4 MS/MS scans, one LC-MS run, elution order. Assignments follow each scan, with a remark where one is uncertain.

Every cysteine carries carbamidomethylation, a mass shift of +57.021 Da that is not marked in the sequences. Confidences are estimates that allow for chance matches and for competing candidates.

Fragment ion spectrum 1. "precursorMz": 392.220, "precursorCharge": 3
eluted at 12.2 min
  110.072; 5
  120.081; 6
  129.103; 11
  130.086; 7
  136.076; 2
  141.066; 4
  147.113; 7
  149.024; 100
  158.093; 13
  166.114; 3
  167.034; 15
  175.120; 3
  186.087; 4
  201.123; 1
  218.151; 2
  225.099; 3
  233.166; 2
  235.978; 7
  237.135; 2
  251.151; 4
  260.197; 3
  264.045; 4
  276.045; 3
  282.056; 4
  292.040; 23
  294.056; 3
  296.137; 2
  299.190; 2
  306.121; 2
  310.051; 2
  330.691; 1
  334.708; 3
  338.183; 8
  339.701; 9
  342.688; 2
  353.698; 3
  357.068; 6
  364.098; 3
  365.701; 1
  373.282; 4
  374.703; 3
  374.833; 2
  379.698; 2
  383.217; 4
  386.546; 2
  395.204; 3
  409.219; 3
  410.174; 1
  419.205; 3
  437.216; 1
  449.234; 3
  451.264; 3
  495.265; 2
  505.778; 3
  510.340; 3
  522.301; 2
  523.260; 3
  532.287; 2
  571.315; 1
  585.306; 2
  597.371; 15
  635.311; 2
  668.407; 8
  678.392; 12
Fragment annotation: none
Putative peptide: unidentified

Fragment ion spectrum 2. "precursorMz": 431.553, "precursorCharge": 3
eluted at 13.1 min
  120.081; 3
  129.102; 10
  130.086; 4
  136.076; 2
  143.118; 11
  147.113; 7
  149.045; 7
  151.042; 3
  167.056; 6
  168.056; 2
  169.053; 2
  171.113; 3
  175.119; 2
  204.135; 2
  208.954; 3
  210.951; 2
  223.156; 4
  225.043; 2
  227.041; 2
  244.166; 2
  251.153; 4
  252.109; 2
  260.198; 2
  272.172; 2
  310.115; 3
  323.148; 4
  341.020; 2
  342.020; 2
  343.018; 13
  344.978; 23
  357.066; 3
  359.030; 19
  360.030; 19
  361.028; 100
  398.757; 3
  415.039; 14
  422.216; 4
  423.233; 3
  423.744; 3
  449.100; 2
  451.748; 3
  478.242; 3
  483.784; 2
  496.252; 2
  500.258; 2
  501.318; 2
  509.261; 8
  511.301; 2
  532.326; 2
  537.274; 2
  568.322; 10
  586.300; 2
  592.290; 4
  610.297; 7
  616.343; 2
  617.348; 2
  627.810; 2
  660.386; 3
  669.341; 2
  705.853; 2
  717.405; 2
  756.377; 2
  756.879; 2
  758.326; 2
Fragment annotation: 610.297 y5 | 251.153 b2 | 223.156 a2 | 592.290 y5-H2O | 423.233 b4 | 478.242 b9 2+ | 136.076 immonium Y | 175.119 y1 | 496.252 y4
Putative peptide: LHATLM(ox)NASYR
Estimated confidence: 60%
Not ruled out: none in contention

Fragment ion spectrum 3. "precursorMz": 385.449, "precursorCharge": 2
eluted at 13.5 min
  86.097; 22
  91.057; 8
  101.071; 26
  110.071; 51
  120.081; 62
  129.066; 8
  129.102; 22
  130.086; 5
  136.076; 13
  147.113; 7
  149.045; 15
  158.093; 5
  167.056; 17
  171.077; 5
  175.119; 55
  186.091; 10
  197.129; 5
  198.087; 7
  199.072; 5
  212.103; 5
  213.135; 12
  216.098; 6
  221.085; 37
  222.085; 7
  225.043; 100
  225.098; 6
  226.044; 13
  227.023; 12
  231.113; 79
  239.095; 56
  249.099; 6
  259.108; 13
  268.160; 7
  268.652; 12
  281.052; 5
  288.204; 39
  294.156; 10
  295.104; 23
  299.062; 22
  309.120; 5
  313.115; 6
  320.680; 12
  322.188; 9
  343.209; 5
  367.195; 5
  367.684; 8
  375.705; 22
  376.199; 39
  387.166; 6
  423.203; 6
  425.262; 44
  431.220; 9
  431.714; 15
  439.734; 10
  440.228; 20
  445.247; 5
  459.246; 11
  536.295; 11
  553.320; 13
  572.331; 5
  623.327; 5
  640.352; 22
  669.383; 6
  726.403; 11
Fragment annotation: none
Putative peptide: no peptide assigned

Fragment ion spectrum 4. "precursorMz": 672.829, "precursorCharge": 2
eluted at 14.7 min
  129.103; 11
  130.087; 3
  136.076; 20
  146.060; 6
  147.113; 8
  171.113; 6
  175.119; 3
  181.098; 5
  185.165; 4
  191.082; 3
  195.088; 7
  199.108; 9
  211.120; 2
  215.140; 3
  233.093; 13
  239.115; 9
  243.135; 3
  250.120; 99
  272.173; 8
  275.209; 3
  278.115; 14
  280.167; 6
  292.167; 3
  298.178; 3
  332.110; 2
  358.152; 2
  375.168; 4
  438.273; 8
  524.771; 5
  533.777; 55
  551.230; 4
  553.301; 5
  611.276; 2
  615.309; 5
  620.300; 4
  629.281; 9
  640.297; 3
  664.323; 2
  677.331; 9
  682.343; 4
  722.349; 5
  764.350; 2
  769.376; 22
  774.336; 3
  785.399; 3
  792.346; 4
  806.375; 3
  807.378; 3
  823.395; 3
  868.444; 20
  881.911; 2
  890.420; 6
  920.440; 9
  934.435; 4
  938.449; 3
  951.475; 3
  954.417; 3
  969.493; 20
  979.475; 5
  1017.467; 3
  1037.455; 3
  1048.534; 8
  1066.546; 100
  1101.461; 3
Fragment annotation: none
Putative peptide: unknown

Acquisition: Sample species: Arabidopsis thaliana. Cleaved with trypsin. Note that the data were acquired on Orbitrap Fusion Lumos with HCD fragmentation.